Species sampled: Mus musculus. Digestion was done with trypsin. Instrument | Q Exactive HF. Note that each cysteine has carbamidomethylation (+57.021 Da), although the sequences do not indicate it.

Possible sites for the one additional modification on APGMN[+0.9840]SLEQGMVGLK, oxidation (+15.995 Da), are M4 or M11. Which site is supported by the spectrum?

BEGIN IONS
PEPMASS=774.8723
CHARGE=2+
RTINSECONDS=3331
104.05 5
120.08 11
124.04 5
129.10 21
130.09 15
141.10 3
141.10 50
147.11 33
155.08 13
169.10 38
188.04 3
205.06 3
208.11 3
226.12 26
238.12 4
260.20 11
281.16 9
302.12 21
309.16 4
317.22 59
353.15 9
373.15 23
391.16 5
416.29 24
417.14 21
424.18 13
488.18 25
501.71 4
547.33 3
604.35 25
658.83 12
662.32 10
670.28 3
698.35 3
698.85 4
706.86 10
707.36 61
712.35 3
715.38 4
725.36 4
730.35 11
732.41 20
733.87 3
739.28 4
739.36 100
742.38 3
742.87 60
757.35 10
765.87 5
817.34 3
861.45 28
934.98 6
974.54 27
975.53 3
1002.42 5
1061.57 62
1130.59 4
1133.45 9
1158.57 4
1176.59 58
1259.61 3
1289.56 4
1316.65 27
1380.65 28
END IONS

The modified residue is M4: APGM[+15.9949]N[+0.9840]SLEQGMVGLK. The evidence from y_8 at 861.45, y_10 at 1061.57 and y_11 at 1176.59 fits M4 and not M11.

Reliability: 99%
Fragment ions: 104.05 -> immonium M, 129.10 -> y_1-18, 130.09 -> y_1-17, 141.10 -> a_2, 147.11 -> y_1, 155.08 -> PG internal, 169.10 -> b_2, 205.06 -> GM[+15.9949] internal, 208.11 -> b_3-18, 226.12 -> b_3, 260.20 -> y_2, 302.12 -> PGM[+15.9949] internal, 309.16 -> b_4-64, 317.22 -> y_3, 373.15 -> b_4, 416.29 -> y_4, 417.14 -> PGM[+15.9949]N[+0.9840] internal, 424.18 -> b_5-64, 488.18 -> b_5, 547.33 -> y_5, 604.35 -> y_6, 662.32 -> y_12(2+), 670.28 -> b_7-18, 707.36 -> y_14-64(2+), 715.38 -> y_7-17, 730.35 -> y_14-18(2+), 732.41 -> y_7, 739.36 -> y_14(2+), 742.87 -> p-64(2+), 765.87 -> p-18(2+), 817.34 -> b_8, 861.45 -> y_8, 974.54 -> y_9, 1002.42 -> b_10, 1061.57 -> y_10, 1133.45 -> b_11, 1176.59 -> y_11, 1289.56 -> b_13, 1316.65 -> y_13-64, 1380.65 -> y_13